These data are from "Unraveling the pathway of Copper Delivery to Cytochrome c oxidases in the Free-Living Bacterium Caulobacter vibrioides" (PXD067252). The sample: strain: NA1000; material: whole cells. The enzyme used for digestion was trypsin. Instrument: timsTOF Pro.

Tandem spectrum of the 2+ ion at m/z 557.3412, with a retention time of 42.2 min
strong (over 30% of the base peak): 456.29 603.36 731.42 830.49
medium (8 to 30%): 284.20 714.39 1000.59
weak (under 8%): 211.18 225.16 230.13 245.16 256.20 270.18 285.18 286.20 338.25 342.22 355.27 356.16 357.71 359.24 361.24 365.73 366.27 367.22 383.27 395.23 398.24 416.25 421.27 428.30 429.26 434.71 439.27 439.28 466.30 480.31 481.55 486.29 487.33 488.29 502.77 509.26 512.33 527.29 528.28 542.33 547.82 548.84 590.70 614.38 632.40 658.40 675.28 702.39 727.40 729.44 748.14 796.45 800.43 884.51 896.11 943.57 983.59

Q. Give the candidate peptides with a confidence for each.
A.
* LGLVQFPALR (99%)

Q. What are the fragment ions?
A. 256.20 a3, 270.18 internal-GLV, 284.20 b3, 342.22 y3-NH3, 355.27 a4, 359.24 y3, 383.27 b4, 398.24 internal-GLVQ, 439.27 y4-NH3, 456.29 y4, 603.36 y5, 658.40 b6, 714.39 y6-NH3, 731.42 y6, 830.49 y7, 943.57 y8, 1000.59 y9